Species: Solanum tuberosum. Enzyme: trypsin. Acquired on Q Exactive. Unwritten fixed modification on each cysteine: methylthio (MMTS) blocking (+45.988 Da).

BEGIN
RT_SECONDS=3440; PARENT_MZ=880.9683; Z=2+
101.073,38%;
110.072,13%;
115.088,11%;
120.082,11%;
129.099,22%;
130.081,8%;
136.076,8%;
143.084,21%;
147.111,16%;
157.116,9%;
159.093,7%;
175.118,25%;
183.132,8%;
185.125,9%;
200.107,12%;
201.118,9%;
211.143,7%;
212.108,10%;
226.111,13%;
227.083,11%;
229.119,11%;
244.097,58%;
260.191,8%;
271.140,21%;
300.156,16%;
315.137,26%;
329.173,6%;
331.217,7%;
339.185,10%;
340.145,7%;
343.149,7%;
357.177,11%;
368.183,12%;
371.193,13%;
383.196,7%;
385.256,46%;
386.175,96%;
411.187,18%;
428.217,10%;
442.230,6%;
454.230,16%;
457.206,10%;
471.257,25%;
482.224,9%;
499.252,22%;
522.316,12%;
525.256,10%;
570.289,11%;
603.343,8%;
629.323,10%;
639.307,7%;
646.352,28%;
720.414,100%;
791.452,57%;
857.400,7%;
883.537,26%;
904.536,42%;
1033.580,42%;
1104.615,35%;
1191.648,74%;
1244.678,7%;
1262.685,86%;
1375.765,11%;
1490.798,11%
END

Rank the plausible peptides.
AAQDIASAELAPTHPIR, 0.99

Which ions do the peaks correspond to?
y6	720.414
y12	1262.685
y11	1191.648
y7	791.452
y3	385.256
y8	904.536
y9	1033.580
y10	1104.615
a5	471.257
y1	175.118
b5	499.252
b3	271.140
b2	143.084
int. DIA	300.156
imm. H	110.072
y4	522.316
int. QDI	357.177
a2	115.088
b6	570.289
int. DI	229.119
y13	1375.765
y14	1490.798
int. AQDI	428.217
b5-NH3	482.224
b7-H2O	639.307
b9	857.400
y12-H2O	1244.678
int. PI	211.143

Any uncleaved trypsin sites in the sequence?
No site was missed.

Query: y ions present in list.
y1, y3, y4, y6, y7, y8, y9, y10, y11, y12, y13 and y14.